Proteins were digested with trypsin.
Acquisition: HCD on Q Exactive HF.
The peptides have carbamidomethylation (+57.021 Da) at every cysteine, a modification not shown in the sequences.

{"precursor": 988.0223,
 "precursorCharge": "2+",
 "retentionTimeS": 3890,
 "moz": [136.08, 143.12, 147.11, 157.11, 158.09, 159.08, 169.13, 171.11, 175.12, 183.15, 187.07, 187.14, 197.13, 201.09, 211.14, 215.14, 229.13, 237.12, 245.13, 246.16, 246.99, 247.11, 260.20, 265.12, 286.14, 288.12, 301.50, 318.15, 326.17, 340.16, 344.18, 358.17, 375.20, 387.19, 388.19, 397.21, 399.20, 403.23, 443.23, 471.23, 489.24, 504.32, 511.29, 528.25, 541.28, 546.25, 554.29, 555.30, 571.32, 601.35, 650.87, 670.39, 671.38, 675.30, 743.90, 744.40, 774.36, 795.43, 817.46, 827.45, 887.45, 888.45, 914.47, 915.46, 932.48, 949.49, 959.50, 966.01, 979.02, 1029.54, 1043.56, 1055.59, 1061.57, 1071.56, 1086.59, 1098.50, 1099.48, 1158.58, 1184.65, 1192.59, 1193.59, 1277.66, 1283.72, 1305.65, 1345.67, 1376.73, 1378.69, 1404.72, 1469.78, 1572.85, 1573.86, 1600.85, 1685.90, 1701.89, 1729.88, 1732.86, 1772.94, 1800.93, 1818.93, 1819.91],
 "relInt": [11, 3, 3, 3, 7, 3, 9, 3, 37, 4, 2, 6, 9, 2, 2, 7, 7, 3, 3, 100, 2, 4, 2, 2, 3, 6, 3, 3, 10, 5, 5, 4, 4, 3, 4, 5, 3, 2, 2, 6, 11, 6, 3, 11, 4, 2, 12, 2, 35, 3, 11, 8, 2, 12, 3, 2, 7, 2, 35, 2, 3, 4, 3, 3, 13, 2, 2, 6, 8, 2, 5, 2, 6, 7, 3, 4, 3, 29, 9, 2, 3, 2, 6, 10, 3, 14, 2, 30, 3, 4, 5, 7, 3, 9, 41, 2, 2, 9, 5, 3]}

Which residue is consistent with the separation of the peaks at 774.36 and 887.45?
That is a gap of 113.09, so it matches leucine or isoleucine (L/I) (residue mass 113.08).

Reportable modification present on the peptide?
Yes. Mods: cyclisation to pyroglutamate on the N-terminus.

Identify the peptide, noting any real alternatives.
  (-17.03)-QIYTGEVLRDFVPVEAR 0.99

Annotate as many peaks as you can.
175.12 (y1), 246.16 (y2), 375.20 (y3), 571.32 (y5), 670.39 (y6), 817.46 (y7), 932.48 (y8), 601.35 (y10++), 650.87 (y11++), 743.90 (y13++), 388.19 (b3), 489.24 (b4), 546.25 (b5), 675.30 (b6), 774.36 (b7), 887.45 (b8), 1043.56 (b9), 1158.58 (b10), 1305.65 (b11), 1404.72 (b12), 1600.85 (b14), 1729.88 (b15), 1800.93 (b16), 157.11 (y1-H2O), 158.09 (y1-NH3), 229.13 (y2-NH3), 358.17 (y3-NH3), 554.29 (y5-NH3), 914.47 (y8-H2O), 915.46 (y8-NH3), 1071.56 (y9-NH3), 1184.65 (y10-NH3), 1283.72 (y11-NH3), 1469.78 (y13-NH3), 471.23 (b4-H2O), 528.25 (b5-H2O), 197.13 (a2), 1277.66 (a11), 1376.73 (a12), 1572.85 (a14), 1701.89 (a15), 979.02 (precursor-H2O++), 159.08 (int(TG)), 187.07 (int(GE)), 201.09 (int(EA)), 237.12 (int(YT-CO)), 265.12 (int(YT)), 286.14 (int(GEV)), 288.12 (int(TGE)), 326.17 (int(PVE)), 387.19 (int(TGEV)), 397.21 (int(PVEA)), 136.08 (immonium Y), 1573.86 (a14 isotope)

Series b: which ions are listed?
b3, b4, b5, b6, b7, b8, b9, b10, b11, b12, b14, b15 and b16.

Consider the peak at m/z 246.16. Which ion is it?
The peak at m/z 246.16 is the ion y2, which here means the last 2 residues (AR), charge 1+.